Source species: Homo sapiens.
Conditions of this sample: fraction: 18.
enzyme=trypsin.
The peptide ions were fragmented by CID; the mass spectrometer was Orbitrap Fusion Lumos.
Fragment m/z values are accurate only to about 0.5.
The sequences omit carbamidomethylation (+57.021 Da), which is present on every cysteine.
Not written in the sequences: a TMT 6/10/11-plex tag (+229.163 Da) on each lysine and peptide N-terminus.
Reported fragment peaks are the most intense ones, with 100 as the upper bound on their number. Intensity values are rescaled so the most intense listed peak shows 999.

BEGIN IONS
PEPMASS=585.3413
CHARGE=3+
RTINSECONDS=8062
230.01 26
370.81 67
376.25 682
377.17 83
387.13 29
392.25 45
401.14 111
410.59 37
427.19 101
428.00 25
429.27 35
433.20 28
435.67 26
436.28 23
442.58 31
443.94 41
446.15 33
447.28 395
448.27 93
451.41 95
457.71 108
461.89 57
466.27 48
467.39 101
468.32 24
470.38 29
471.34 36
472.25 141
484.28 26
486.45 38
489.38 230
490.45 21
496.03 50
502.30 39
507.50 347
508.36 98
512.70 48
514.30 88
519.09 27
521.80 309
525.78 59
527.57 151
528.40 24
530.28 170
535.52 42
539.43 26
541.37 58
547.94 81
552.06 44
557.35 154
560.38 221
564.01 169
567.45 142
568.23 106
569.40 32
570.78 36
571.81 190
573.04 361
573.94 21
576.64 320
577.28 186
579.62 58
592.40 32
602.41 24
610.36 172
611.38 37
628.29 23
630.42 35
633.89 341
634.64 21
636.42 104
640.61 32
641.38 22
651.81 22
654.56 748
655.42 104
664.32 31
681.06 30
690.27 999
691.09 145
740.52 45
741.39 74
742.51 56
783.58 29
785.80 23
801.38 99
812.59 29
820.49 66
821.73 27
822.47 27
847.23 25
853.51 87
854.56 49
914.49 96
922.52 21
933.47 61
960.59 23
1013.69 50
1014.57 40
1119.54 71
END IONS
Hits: {"VANLLLCMYAK": 0.99}
Modified residues: only the fixed ones | Formula: C74[13C]8H138N16[15N]2O19S2 | Calculated mass: 1753.0036 Da | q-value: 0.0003 | Protein's organism: Homo sapiens | Residues whose order the peaks leave open: V1-N3
Annotated peaks: 376.25 [y1], 377.17 [y1 13C], 427.19 [b6++], 447.28 [y2], 448.27 [y2 13C], 451.41 [y5++], 507.50 [b7++], 514.30 [b3], 564.01 [b8-H2O++ or y7++], 573.04 [b8++], 610.36 [y3], 611.38 [y3 13C], 654.56 [b9++], 690.27 [b10++], 740.52 [b5], 741.39 [y4], 853.51 [b6], 854.56 [b6 13C], 1013.69 [b7]